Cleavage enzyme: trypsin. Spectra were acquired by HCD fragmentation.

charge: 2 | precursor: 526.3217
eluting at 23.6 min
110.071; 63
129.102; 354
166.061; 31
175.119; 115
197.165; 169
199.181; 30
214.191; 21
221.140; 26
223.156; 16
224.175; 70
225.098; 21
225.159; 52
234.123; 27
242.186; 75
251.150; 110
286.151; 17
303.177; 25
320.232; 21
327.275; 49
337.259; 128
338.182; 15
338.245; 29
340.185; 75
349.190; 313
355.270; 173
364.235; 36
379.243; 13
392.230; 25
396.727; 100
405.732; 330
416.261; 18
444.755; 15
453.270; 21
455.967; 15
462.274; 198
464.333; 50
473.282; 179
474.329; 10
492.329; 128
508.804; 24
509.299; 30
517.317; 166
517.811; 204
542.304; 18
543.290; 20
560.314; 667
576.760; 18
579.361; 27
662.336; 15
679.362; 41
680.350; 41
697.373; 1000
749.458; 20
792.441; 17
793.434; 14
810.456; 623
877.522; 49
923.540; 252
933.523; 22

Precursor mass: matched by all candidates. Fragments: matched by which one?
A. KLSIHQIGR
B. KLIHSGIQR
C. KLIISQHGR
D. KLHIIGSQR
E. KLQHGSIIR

KLIHSGIQR, listed as B. The matched b and y ions number 9 for A, 17 for B, 10 for C, 12 for D and 7 for E.

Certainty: 99%
Marked peaks:
Imm-H	110.071
y1	175.119
a2	214.191
internal IH-CO	223.156
b2-H2O	224.175
internal HS	225.098
b2-NH3	225.159
b2	242.186
internal IH	251.150
y2-NH3	286.151
y2	303.177
a3	327.275
b3-H2O	337.259
internal IHS	338.182
b3-NH3	338.245
y6-H2O 2+	340.185
y6 2+	349.190
b3	355.270
internal LIH	364.235
y7-H2O 2+	396.727
y7 2+	405.732
y3	416.261
y8-H2O 2+	453.270
y8 2+	462.274
a4	464.333
y4	473.282
b4	492.329
p-H2O 2+	517.317
p-NH3 2+	517.811
y5-H2O	542.304
y5-NH3	543.290
y5	560.314
b5	579.361
y6-H2O	679.362
y6-NH3	680.350
y6	697.373
b7	749.458
y7-H2O	792.441
y7-NH3	793.434
y7	810.456
b8	877.522
y8	923.540